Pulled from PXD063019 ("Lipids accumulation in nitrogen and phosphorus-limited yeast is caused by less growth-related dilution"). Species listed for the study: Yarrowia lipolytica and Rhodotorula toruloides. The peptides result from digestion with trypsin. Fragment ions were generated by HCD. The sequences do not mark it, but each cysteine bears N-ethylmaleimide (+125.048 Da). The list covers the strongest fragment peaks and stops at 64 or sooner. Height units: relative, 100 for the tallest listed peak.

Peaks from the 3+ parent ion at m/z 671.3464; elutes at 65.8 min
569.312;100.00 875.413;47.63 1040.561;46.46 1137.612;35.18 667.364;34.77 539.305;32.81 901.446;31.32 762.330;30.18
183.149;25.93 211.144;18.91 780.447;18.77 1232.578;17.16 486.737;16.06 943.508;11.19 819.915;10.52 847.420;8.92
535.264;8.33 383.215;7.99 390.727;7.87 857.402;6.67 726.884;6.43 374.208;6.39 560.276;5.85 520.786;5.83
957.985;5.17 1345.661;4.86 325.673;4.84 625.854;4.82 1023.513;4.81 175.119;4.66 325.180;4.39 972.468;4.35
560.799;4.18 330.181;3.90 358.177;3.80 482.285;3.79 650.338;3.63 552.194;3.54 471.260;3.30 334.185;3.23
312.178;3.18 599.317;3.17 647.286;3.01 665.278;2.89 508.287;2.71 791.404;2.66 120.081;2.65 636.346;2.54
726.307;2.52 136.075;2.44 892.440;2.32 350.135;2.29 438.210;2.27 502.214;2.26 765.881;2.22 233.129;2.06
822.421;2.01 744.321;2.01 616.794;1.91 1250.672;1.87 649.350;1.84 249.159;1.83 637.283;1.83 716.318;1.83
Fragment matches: 175.119 = y1 +R, 312.178 = y2 +H, 383.215 = y3 +A, 482.285 = y4 +V, 539.305 = y5 +G, 667.364 = y6 +Q, 334.185 = y6^2, 780.447 = y7 +I, 390.727 = y7^2, 943.508 = y8 +Y, 1040.561 = y9 +P, 520.786 = y9^2, 1137.612 = y10 +P, 569.312 = y10^2, 625.854 = y11^2 +L, 726.884 = y13^2 +SD, 791.404 = y14^2 +E, 819.915 = y15^2 +G, 901.446 = y16^2 +Y, 957.985 = y17^2 +L, 211.144 = b2 +PL, 374.208 = b3 +Y, 560.276 = b5 +GE, 762.330 = b7 +SD, 875.413 = b8 +L, 972.468 = b9 +P, 1232.578 = b11 +PY, 1345.661 = b12 +I, 650.338 = y6-NH3, 325.673 = y6-NH3^2, 560.799 = y10-NH3^2, 892.440 = y16-H2O^2, 744.321 = b7-H2O, 857.402 = b8-H2O, 183.149 = a2, 847.420 = a8, 350.135 = int(YGE), 358.177 = int(PPY), 471.260 = int(LPPY), 599.317 = int(PPYIQ), 136.075 = imm. Y
Best match: PLYGESDLPPYIQGVAHR
Chance of being right: 0.99
Lower-ranked matches: n/a
Chemical formula: C92H138N24O27
Theoretical neutral mass: 2011.0163 Da
Precursor mass error: +0.5 ppm
Explained intensity: 88%
Cleavages seen: 16 of 17
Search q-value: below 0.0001
Neutral mass: 2011.017 Da
Residues whose order the peaks leave open: S6-D7